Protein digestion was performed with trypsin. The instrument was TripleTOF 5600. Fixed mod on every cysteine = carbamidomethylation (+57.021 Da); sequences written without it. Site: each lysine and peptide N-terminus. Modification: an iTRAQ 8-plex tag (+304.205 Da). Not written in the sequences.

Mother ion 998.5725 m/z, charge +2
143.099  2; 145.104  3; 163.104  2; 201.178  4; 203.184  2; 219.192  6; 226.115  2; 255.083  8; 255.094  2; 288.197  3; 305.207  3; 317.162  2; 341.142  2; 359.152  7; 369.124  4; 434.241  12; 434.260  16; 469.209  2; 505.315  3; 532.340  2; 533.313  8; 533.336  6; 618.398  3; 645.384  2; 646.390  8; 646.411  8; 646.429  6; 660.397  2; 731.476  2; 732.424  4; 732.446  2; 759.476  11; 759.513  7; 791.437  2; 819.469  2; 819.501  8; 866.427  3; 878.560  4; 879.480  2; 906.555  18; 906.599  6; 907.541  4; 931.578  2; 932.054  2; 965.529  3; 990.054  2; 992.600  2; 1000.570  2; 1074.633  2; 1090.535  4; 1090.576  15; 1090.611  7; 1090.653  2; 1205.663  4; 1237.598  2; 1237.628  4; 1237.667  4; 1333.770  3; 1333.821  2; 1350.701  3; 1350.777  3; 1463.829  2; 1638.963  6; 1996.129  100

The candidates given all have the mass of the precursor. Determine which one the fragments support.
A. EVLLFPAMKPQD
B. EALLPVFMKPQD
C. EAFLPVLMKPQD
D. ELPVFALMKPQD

Select A (EVLLFPAMKPQD). Ion types: b and y; matched: 12 for A, 5 for B, 5 for C and 5 for D.

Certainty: firm
Annotation: 359.152 is y3 +PQD; 1090.576 is y7; 1237.667 is y8 +F; 1463.829 is y10 +LL; 732.424 is y10(2+); 434.260 is b1 +E; 533.313 is b2 +V; 646.411 is b3 +L; 906.555 is b5 +LF; 1074.633 is b7 +PA; 819.501 is b9(2+) +MK; 932.054 is b11(2+) +PQ; 341.142 is y3-H2O; 878.560 is a5; 990.054 is precursor-NH3(2+); 1996.129 is precursor